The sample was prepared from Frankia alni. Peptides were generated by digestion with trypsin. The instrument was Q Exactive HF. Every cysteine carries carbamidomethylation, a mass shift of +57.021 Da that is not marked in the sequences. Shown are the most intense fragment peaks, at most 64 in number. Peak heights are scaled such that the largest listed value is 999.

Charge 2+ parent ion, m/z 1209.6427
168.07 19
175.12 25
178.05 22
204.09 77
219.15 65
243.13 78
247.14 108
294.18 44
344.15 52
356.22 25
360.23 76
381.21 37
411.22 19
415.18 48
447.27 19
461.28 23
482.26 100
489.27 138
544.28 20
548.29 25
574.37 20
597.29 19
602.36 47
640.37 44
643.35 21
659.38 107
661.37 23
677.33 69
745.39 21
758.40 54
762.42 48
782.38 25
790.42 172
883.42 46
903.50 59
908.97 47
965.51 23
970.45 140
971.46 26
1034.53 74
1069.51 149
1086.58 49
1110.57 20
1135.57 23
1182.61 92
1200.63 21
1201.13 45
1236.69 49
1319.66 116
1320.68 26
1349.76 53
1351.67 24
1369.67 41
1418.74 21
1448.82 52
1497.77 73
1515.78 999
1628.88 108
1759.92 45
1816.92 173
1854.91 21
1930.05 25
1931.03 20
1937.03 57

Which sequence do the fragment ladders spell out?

Precursor at m/z 1209.6427 and 2+, hence neutral mass 2417.271 Da.

For the y series, read from the C-terminus and start from water plus a proton (19.018):
y2 294.18: +275.16 = a gap consistent with F + K
y3 381.21: +87.03 = S
y4 482.26: +101.05 = T
y5 597.29: +115.03 = D
y7 782.38: +185.09 = a gap consistent with A + N, or G + Q
y8 883.42: +101.04 = T
y9 970.45: +87.03 = S
y10 1069.51: +99.06 = V
y11 1182.61: +113.10 = L/I
y12 1319.66: +137.05 = H
y13 1418.74: +99.08 = V
y14 1515.78: +97.04 = P
y15 1628.88: +113.10 = L/I
y16 1759.92: +131.04 = M
Step from the last y ion to MH+: 658.36 = a stretch of undetermined residues

The b ions, taken from the N-terminus, build up from a proton (1.007):
b2 247.14: +246.13 = a gap consistent with F + V
b3 360.23: +113.09 = L/I
b4 489.27: +129.04 = E
b5 602.36: +113.09 = L/I
b6 659.38: +57.02 = G
b7 790.42: +131.04 = M
b8 903.50: +113.08 = L/I
b ion 1236.69: +333.19 = a stretch of undetermined residues
b ion 1349.76: +113.07 = L/I
b ion 1448.82: +99.06 = V

Result: [246.13]LELGMLPVHLVST[185.09]DTS[275.16], incomplete where a mass is shown. L = Leu or Ile.

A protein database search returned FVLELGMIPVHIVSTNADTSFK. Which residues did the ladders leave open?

FV accounts for the 246.13 gap (calc. 246.137).
NA accounts for the 185.09 gap (calc. 185.080).
FK accounts for the 275.16 gap (calc. 275.163).
Calculated mass 2417.266 Da; observed 2417.271 Da.

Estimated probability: 99%
Peak annotations:
ion	m/z
y2	294.18
y3	381.21
y4	482.26
y5	597.29
y7	782.38
y8	883.42
y9	970.45
y10	1069.51
y11	1182.61
y12	1319.66
y13	1418.74
y14	1515.78
y14²⁺	758.40
y15	1628.88
y16	1759.92
y17	1816.92
y17²⁺	908.97
y18	1930.05
y18²⁺	965.51
y20²⁺	1086.58
b2	247.14
b3	360.23
b4	489.27
b5	602.36
b6	659.38
b7	790.42
b8	903.50
b11	1236.69
b12	1349.76
b13	1448.82
b18	1937.03
y14-H2O	1497.77
a2	219.15
a7	762.42
precursor-H2O²⁺	1200.63
precursor-NH3²⁺	1201.13
internal-LE	243.13
internal-LEL	356.22
internal-IPVH	447.27